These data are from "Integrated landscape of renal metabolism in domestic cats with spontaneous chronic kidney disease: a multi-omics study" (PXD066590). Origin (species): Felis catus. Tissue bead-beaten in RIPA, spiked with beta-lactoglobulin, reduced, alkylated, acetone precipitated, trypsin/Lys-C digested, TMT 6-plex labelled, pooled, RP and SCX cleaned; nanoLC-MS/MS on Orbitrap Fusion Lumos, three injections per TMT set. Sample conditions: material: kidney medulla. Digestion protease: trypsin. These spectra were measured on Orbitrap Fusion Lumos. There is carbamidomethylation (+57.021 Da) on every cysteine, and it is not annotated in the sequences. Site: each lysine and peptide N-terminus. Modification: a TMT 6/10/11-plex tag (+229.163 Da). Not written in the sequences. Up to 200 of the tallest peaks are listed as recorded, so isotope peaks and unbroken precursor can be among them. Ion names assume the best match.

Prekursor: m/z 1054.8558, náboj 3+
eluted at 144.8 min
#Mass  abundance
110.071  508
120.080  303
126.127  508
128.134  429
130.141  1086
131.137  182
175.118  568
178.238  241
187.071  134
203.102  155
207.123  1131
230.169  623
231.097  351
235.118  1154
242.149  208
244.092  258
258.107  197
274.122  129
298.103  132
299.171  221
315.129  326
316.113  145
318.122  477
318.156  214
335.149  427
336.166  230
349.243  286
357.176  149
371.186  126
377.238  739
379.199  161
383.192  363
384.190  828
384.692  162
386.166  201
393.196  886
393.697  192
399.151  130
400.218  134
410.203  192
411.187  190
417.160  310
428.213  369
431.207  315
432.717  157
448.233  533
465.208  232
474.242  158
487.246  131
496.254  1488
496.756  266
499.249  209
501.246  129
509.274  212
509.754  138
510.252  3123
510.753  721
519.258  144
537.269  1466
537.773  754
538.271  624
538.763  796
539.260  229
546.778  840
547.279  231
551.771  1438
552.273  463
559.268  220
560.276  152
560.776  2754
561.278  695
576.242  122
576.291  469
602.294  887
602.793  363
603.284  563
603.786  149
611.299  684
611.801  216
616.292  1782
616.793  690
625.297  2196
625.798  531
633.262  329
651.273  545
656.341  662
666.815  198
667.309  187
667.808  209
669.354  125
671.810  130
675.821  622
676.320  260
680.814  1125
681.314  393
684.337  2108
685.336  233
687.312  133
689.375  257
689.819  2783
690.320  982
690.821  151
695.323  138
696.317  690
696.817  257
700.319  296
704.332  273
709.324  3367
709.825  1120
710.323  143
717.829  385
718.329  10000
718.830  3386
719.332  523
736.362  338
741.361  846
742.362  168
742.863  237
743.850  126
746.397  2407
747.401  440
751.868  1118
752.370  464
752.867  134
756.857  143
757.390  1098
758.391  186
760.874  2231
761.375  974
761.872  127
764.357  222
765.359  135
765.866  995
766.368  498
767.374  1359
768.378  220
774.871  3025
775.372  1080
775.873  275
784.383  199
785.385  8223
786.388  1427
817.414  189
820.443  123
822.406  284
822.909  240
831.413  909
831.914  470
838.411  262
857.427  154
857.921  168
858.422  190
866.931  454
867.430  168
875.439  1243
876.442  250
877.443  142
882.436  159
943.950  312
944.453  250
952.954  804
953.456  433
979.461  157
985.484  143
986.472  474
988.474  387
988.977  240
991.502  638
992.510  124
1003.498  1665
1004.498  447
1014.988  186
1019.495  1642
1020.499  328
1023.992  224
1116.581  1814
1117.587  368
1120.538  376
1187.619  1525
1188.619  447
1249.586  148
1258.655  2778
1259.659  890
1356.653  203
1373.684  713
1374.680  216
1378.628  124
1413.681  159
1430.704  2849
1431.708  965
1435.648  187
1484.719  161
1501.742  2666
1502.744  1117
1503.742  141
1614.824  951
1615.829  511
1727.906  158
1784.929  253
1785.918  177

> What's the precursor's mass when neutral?
Neutral mass = 3 × (m/z − 1.00728) = 3161.546 Da.

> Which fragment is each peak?
175.12 [y(1)+] | 335.15 [y(2)+] | 448.23 [y(3)+] | 576.29 [y(4)+] | 689.38 [y(5)+] | 746.40 [y(6)+] | 875.44 [y(7)+] | 1003.50 [y(8)+] | 1116.58 [y(9)+] | 1187.62 [y(10)+] | 1258.66 [y(11)+] | 1373.68 [y(12)+] | 1430.70 [y(13)+] | 1501.74 [y(14)+] | 1614.82 [y(15)+] | 1727.91 [y(16)+] | 1784.93 [y(17)+] | 377.24 [b(1)+] | 537.27 [b(2)+] | 684.34 [b(3)+] | 785.39 [b(4)+] | 882.44 [b(5)+] | 1019.50 [b(6)+] | 510.25 [b(6)++] | 1120.54 [b(7)+] | 560.78 [b(7)++] | 1249.59 [b(8)+] | 625.30 [b(8)++] | 1378.63 [b(9)+] | 689.82 [b(9)++] | 1435.65 [b(10)+] | 718.33 [b(10)++] | 774.87 [b(11)++] | 831.41 [b(12)++] | 866.93 [b(13)++] | 952.95 [b(15)++] | 988.47 [b(16)++] | 1023.99 [b(17)++] | 318.12 [y(2)-NH3+] | 431.21 [y(3)-NH3+] | 559.27 [y(4)-NH3+] | 857.43 [y(7)-H2O+] | 985.48 [y(8)-H2O+] | 986.47 [y(8)-NH3+] | 1356.65 [y(12)-NH3+] | 1413.68 [y(13)-NH3+] | 1484.72 [y(14)-NH3+] | 742.86 [y(14)-NH3++] | 519.26 [b(2)-H2O+] | 767.37 [b(4)-H2O+] | 501.25 [b(6)-H2O++] | 551.77 [b(7)-H2O++] | 616.29 [b(8)-H2O++] | 680.81 [b(9)-H2O++] | 709.32 [b(10)-H2O++] | 765.87 [b(11)-H2O++] | 822.41 [b(12)-H2O++] | 943.95 [b(15)-H2O++] | 979.46 [b(16)-H2O++] | 1014.99 [b(17)-H2O++] | 349.24 [a(1)+] | 509.27 [a(2)+] | 656.34 [a(3)+] | 757.39 [a(4)+] | 991.50 [a(6)+] | 187.07 [int EG] | 203.10 [int TE-CO] | 207.12 [int PH-CO] | 231.10 [int TE] | 235.12 [int PH] | 242.15 [int LQ] | 244.09 [int AGD] | 258.11 [int QE] | 274.12 [int LC] | 298.10 [int EEG-H2O] | 299.17 [int GLQ] | 315.13 [int QEG] | 316.11 [int EEG] | 318.16 [int TPH-H2O] | 336.17 [int TPH] | 357.18 [int LAGD] | 417.16 [int TEEG] | 428.21 [int LQEG] | 465.21 [int PHTE] | 651.27 [int PHTEEG] | 110.07 [immonium H] | 120.08 [immonium F] | 230.17 [whole tag] | 126.13 [reporter] | 128.13 [reporter] | 130.14 [reporter] | 131.14 [reporter] | 510.75 [b(6)++ 13C] | 538.27 [b(2)+ 13C] | 552.27 [b(7)-H2O++ 13C] | 560.28 [y(4)-NH3+ 13C] | 561.28 [b(7)++ 13C] | 616.79 [b(8)-H2O++ 13C] | 625.80 [b(8)++ 13C] | 681.31 [b(9)-H2O++ 13C] | 685.34 [b(3)+ 13C] | 690.32 [b(9)++ 13C] | 690.82 [b(9)++ 13C2] | 709.83 [b(10)-H2O++ 13C] | 710.32 [b(10)-H2O++ 13C2] | 718.83 [b(10)++ 13C] | 719.33 [b(10)++ 13C2] | 747.40 [y(6)+ 13C] | 758.39 [a(4)+ 13C] | 766.37 [b(11)-H2O++ 13C] | 768.38 [b(4)-H2O+ 13C] | 775.37 [b(11)++ 13C] | 775.87 [b(11)++ 13C2] | 786.39 [b(4)+ 13C] | 822.91 [b(12)-H2O++ 13C] | 831.91 [b(12)++ 13C] | 867.43 [b(13)++ 13C] | 876.44 [y(7)+ 13C] | 877.44 [y(7)+ 13C2] | 944.45 [b(15)-H2O++ 13C] | 953.46 [b(15)++ 13C] | 988.98 [b(16)++ 13C] | 992.51 [a(6)+ 13C] | 1004.50 [y(8)+ 13C] | 1020.50 [b(6)+ 13C] | 1117.59 [y(9)+ 13C] | 1188.62 [y(10)+ 13C] | 1259.66 [y(11)+ 13C] | 1374.68 [y(12)+ 13C] | 1431.71 [y(13)+ 13C] | 1502.74 [y(14)+ 13C] | 1503.74 [y(14)+ 13C2] | 1615.83 [y(15)+ 13C] | 1785.92 [y(17)+ 13C]

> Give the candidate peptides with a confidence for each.
#1 FCFTPHTEEGLLAGDAALQEGLQLCR (0.99)

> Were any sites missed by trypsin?
No.

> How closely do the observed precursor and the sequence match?
Calculated m/z: 1054.8565; error: -0.7 ppm.

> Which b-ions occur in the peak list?
b1, b2, b3, b4, b5, b6, b7, b8, b9, b10, b11, b12, b13, b15, b16 and b17.

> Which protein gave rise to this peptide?
Fatty acid synthase (FASN, A0ABI7YDG3), residues 1272 to 1297.